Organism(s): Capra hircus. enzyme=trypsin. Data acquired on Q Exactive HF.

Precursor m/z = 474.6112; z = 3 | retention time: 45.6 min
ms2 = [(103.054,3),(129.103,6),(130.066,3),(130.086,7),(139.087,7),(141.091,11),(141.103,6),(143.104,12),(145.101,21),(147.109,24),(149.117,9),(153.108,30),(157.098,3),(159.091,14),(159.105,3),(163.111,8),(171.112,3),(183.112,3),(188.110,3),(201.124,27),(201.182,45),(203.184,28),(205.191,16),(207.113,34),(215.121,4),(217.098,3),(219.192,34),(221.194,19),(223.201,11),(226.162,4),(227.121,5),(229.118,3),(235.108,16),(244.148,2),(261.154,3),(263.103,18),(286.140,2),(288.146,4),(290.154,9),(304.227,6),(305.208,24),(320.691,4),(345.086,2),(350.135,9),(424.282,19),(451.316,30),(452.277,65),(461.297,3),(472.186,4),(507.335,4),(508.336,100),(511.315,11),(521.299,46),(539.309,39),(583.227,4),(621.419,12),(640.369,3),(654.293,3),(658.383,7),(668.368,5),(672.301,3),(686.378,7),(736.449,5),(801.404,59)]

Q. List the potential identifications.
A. (itraq8)-FSFDLGK(itraq8)
Confidence: high

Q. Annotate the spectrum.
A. {"508.336": "y2", "452.277": "b1", "801.404": "b4", "521.299": "b2-H2O", "539.309": "b2", "207.113": "internal SF-CO", "451.316": "y1", "201.124": "internal DL-CO", "305.208": "intact tag", "424.282": "a1", "263.103": "internal FD", "235.108": "internal SF", "621.419": "y3", "511.315": "a2", "350.135": "internal SFD", "686.378": "b3", "658.383": "a3", "668.368": "b3-H2O", "736.449": "y4", "226.162": "y1++", "171.112": "internal LG", "229.118": "internal DL", "286.140": "internal DLG"}

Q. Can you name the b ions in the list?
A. b1, b2, b3 and b4.

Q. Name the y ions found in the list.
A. y1, y2, y3 and y4.

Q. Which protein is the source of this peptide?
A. peptidylprolyl isomerase (A0A8C2NN23), residues 77 to 83 (not unique: other genes encoding it, 3).